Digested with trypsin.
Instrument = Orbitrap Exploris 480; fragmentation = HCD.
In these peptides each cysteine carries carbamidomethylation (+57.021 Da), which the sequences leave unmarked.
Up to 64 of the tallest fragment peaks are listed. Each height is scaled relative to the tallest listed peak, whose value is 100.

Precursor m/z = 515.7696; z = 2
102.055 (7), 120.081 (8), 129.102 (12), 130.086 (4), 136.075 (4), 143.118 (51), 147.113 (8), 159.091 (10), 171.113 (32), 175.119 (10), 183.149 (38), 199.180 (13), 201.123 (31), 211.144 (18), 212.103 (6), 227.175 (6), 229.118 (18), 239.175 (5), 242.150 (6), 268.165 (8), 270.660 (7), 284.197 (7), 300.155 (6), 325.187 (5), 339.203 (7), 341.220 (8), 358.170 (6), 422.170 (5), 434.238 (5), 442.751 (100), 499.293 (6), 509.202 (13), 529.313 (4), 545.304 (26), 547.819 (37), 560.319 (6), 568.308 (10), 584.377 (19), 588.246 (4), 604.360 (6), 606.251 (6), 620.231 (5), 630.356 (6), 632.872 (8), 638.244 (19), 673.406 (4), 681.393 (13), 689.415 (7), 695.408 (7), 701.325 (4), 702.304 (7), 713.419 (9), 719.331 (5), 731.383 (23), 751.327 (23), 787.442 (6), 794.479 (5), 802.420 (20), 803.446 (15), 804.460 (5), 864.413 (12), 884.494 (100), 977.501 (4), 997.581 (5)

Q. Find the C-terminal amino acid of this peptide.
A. The residue is arginine (R).

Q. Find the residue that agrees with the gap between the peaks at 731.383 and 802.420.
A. The gap equals 71.037 and corresponds to alanine (A), which has a residue mass of 71.037.

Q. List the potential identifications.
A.
  DLAWGLAER (99%)

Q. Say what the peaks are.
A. {"102.055": "imm(E)", "159.091": "imm(W)", "175.119": "y1", "201.123": "a2", "229.118": "b2", "300.155": "b3", "358.170": "y3-NH3", "545.304": "y5", "731.383": "y6", "802.420": "y7"}
Probable second peptide in the scan: AVLGLPIPNIKQER (3+, m/z 516.65): b2 171.113, b3 284.197, b4 341.220, y4 560.319, y6 787.442, y7 884.494, y8 997.581